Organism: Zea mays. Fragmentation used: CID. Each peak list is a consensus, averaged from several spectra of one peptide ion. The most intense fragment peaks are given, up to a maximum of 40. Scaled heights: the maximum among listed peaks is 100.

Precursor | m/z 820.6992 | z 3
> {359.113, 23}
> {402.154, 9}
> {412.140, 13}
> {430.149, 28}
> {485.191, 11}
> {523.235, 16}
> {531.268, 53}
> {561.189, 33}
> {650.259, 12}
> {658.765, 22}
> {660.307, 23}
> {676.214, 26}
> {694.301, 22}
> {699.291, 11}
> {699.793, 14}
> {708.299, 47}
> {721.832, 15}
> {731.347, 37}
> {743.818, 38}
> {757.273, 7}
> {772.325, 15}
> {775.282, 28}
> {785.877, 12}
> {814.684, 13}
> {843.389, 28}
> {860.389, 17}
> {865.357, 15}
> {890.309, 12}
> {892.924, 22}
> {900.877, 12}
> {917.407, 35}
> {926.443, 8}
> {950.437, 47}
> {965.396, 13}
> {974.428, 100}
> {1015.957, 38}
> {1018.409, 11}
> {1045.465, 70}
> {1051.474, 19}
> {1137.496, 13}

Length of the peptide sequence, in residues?
25 residues.

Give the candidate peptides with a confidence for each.
ADGDAMDVDKPSNVAGGEAEPGTEK - very strong

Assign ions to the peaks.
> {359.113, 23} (b_4)
> {402.154, 9} (a_5)
> {412.140, 13} (b_5-H2O)
> {430.149, 28} (b_5)
> {485.191, 11} (none)
> {523.235, 16} (y_11^2)
> {531.268, 53} (y_5)
> {561.189, 33} (b_6)
> {650.259, 12} (none)
> {658.765, 22} (b_13^2)
> {660.307, 23} (y_6)
> {676.214, 26} (b_7)
> {694.301, 22} (none)
> {699.291, 11} (b_14-H2O^2)
> {699.793, 14} (b_14-H2O^2 M+1)
> {708.299, 47} (b_14^2)
> {721.832, 15} (y_15^2)
> {731.347, 37} (y_7)
> {743.818, 38} (b_15^2)
> {757.273, 7} (b_8-H2O)
> {772.325, 15} (b_16^2)
> {775.282, 28} (b_8)
> {785.877, 12} (y_16^2)
> {814.684, 13} (precursor-H2O^3)
> {843.389, 28} (y_17^2)
> {860.389, 17} (y_8)
> {865.357, 15} (b_18^2)
> {890.309, 12} (b_9)
> {892.924, 22} (y_18^2)
> {900.877, 12} (b_19^2)
> {917.407, 35} (y_9)
> {926.443, 8} (none)
> {950.437, 47} (y_19^2)
> {965.396, 13} (b_20^2)
> {974.428, 100} (y_10)
> {1015.957, 38} (y_20^2)
> {1018.409, 11} (b_10)
> {1045.465, 70} (y_11)
> {1051.474, 19} (y_21^2)
> {1137.496, 13} (y_23^2)